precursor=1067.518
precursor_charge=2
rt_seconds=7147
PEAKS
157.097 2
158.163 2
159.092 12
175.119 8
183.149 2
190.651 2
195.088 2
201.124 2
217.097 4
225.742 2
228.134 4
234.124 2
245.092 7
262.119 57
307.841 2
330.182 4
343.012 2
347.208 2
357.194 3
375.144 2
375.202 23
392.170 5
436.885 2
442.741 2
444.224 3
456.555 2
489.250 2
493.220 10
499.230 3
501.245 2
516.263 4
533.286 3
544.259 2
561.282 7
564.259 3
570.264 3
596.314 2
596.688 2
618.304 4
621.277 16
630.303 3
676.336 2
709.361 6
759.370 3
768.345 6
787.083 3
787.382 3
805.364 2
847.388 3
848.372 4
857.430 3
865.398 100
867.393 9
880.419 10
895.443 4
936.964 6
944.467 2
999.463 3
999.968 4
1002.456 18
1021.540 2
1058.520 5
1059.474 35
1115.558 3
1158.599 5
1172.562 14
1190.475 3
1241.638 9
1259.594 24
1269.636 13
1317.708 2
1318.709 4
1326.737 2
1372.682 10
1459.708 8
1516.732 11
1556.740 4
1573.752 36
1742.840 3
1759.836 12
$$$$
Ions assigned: 175.119: y(1) +R, 392.170: y(3) +GC(+57.02), 493.220: y(4) +T, 564.259: y(5) +A, 621.277: y(6) +G, 768.345: y(7) +F, 865.398: y(8) +P, 1002.456: y(9) +H, 1059.474: y(10) +G, 1172.562: y(11) +L, 1259.594: y(12) +S, 630.303: y(12)²⁺, 1372.682: y(13) +L, 1459.708: y(14) +S, 1516.732: y(15) +G, 1573.752: y(16) +G, 787.382: y(16)²⁺, 1759.836: y(17) +W, 880.419: y(17)²⁺, 936.964: y(18)²⁺ +L, 262.119: b(2) +FN, 375.202: b(3) +L, 561.282: b(4) +W, 618.304: b(5) +G, 1269.636: b(12), 375.144: y(3)-NH3, 847.388: y(8)-H2O, 848.372: y(8)-NH3, 1556.740: y(16)-NH3, 245.092: b(2)-NH3, 357.194: b(3)-H2O, 544.259: b(4)-NH3, 857.430: b(8)-H2O, 944.467: b(9)-H2O, 1115.558: b(11)-NH3, 234.124: a(2), 347.208: a(3), 533.286: a(4), 1241.638: a(12), 1058.520: precursor-H2O²⁺, 195.088: internal GH, 201.124: internal SL, 228.134: internal NL, 159.092: imm(W)
Best candidate: FNLWGGSLSLGHPFGATGC(+57.02)R
P(correct): 99%
Matched intensity: 83%; Bond coverage: 17 of 19; Taxon: Dicentrarchus labrax; Residues whose order the peaks leave open: F1-N2, G18-C19

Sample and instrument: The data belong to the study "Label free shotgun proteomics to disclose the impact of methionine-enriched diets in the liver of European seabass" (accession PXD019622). Origin (species): Dicentrarchus labrax. The protein sample was treated with trypsin for digestion. Spectra from Q Exactive.